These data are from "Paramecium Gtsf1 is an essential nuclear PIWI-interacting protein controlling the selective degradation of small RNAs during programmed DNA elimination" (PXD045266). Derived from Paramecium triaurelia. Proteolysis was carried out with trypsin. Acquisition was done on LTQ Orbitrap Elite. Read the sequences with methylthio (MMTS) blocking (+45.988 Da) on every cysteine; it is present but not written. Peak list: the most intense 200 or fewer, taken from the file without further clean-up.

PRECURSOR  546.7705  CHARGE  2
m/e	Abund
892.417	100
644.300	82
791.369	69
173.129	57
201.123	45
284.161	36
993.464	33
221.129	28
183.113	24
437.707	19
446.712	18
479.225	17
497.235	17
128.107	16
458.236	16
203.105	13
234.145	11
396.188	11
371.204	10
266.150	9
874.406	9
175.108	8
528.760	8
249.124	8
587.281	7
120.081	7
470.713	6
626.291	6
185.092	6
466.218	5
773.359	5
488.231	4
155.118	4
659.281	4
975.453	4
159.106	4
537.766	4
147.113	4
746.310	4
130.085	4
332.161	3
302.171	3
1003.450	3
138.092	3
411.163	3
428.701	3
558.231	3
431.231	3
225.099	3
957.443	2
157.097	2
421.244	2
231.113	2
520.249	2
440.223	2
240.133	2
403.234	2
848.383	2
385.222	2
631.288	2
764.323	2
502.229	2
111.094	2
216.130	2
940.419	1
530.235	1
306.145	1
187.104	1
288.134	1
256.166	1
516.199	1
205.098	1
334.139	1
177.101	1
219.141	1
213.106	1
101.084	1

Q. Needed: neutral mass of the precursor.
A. Mass (neutral) 1091.526 Da, computed as (m/z − 1.00728) × 2.

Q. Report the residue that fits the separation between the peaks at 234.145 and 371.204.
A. The gap equals 137.059 and corresponds to histidine (H), which has a residue mass of 137.059.

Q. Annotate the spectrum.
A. 892.417 (y8) | 644.300 (y6) | 791.369 (y7) | 173.129 (a2) | 201.123 (b2) | 284.161 (b3-H2O) | 993.464 (y9) | 221.129 (int(TF-CO)) | 183.113 (b2-H2O) | 437.707 (y8-H2O++) | 446.712 (y8++) | 497.235 (y9++) | 458.236 (y4) | 234.145 (y2) | 396.188 (y7++) | 371.204 (y3) | 874.406 (y8-H2O) | 249.124 (int(TF)) | 587.281 (y5) | 120.081 (imm. F) | 626.291 (y6-H2O) | 773.359 (y7-H2O) | 488.231 (y9-H2O++) | 975.453 (y9-H2O) | 537.766 (parent-H2O++) | 147.113 (y1) | 130.085 (y1-NH3) | 302.171 (b3) | 411.163 (int(GESH)) | 431.231 (b4-H2O) | 225.099 (int(SH)) | 231.113 (int(TF-H2O)) | 440.223 (y4-H2O) | 306.145 (int(TFG)) | 288.134 (int(TFG-H2O)) | 205.098 (int(FG)) | 334.139 (int(FGE)) | 177.101 (int(FG-CO))

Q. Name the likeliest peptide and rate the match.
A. VTTFGESHSK
Confidence in the match: confident

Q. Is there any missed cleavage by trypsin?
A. Missed cleavages: none.

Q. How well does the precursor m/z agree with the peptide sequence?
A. The mass error is +1.6 ppm, as the calculated m/z is 546.7696.

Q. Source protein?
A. Chorismate synthase (POCTA_138.1.T0430112, A0A8S1UGK9, Paramecium octaurelia), residues 10 to 19 (shared; other genes: 3).

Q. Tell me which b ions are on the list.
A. b2 and b3.